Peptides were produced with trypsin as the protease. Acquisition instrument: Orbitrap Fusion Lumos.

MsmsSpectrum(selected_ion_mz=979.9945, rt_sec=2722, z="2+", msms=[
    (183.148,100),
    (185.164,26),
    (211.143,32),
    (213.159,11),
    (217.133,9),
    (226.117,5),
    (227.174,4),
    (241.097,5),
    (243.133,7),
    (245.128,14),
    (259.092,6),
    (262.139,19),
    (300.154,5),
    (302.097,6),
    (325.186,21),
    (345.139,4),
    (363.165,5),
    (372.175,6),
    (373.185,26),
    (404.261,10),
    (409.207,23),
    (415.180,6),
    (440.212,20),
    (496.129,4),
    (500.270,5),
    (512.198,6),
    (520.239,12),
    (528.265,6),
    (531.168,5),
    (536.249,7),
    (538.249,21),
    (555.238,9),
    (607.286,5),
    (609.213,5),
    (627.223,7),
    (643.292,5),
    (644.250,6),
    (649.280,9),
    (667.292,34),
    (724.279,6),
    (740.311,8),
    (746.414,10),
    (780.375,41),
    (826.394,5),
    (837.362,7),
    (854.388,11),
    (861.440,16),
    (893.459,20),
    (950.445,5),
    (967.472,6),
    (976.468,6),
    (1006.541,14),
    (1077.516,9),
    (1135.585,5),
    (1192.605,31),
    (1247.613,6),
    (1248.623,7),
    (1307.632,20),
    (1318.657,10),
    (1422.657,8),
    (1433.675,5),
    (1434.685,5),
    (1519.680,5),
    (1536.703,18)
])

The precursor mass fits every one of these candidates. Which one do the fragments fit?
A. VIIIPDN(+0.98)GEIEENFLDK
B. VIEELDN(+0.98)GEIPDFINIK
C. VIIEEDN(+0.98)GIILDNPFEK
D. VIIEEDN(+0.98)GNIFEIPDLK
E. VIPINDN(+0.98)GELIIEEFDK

E
The number of matched b and y ions is 2 for A, 1 for B, 1 for C, 1 for D and 13 for E.

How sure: confident
Assignments: 185.164: a2 | 213.159: b2 | 262.139: y2 | 300.154: int GEL | 302.097: int N(+0.98)GE | 325.186: int PIN | 372.175: int IEE | 409.207: y3 | 415.180: int N(+0.98)GEL | 440.212: int PIND | 520.239: y4-H2O | 538.249: y4 | 555.238: int PINDN(+0.98) | 649.280: y5-H2O | 667.292: y5 | 780.375: y6 | 893.459: y7 | 1006.541: y8 | 1135.585: y9 | 1192.605: y10 | 1307.632: y11 | 1422.657: y12 | 1519.680: y13-NH3 | 1536.703: y13